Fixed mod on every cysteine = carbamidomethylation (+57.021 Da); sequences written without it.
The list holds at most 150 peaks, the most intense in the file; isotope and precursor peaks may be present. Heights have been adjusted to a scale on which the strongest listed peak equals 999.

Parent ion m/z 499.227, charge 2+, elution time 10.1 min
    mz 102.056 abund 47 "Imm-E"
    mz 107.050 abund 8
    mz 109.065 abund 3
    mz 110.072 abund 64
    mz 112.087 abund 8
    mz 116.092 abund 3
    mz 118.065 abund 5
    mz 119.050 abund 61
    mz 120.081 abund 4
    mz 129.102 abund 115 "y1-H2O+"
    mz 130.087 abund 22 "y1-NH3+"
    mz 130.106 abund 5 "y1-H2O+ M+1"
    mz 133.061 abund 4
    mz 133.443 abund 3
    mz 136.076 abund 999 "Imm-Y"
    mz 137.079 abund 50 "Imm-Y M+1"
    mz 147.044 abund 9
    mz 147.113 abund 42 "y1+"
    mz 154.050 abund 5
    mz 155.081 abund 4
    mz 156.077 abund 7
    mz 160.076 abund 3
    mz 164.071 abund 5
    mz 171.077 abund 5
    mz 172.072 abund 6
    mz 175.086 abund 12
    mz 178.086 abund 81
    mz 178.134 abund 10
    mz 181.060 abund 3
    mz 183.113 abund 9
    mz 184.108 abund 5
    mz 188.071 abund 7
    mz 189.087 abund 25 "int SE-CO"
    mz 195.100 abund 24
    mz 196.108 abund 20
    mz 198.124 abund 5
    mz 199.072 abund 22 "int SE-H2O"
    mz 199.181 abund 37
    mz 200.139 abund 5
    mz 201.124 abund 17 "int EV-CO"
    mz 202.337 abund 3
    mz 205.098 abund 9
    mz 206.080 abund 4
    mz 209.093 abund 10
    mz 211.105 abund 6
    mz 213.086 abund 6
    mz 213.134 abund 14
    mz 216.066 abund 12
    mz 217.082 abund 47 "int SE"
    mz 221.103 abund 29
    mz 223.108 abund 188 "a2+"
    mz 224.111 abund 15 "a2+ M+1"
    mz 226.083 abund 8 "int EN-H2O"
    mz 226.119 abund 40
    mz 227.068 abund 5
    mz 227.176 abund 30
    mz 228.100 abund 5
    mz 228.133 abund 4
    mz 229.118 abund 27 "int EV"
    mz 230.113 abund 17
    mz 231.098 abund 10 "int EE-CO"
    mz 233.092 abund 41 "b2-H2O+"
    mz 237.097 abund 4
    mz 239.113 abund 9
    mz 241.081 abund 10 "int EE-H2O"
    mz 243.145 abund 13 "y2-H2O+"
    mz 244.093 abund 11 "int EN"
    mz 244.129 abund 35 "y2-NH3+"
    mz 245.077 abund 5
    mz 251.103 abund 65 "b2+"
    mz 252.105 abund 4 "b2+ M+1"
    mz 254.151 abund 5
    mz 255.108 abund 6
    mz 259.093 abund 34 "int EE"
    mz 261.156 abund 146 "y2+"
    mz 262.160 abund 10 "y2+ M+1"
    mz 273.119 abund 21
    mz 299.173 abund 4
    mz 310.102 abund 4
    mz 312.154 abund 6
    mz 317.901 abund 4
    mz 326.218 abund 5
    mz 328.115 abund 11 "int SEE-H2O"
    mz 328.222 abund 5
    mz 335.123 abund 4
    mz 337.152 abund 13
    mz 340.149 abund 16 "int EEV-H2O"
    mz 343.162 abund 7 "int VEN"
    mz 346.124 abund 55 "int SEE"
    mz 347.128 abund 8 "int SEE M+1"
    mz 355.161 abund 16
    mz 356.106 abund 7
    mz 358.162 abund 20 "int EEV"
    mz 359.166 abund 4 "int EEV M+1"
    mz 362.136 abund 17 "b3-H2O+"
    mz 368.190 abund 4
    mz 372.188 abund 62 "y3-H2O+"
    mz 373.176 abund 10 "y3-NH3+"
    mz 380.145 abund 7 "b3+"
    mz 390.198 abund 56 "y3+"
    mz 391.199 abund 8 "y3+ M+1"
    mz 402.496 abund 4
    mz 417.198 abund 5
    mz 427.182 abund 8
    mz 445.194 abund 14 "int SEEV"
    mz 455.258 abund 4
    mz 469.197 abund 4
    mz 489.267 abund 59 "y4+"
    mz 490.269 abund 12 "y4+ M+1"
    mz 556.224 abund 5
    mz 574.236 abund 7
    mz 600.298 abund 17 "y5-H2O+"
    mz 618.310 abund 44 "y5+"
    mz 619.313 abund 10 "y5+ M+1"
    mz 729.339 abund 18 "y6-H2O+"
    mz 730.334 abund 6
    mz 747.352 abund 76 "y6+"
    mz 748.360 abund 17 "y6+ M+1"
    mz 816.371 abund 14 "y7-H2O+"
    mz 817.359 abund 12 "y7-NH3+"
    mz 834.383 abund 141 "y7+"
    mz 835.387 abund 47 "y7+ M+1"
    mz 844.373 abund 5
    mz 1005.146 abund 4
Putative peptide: YSEEVENK (99%)
PTMs: none | Formula: C42H64N10O18 | Explained intensity: 78% | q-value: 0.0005 | Stretches of unproven order: none

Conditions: Enzyme: trypsin. Acquisition: HCD on Q Exactive HF.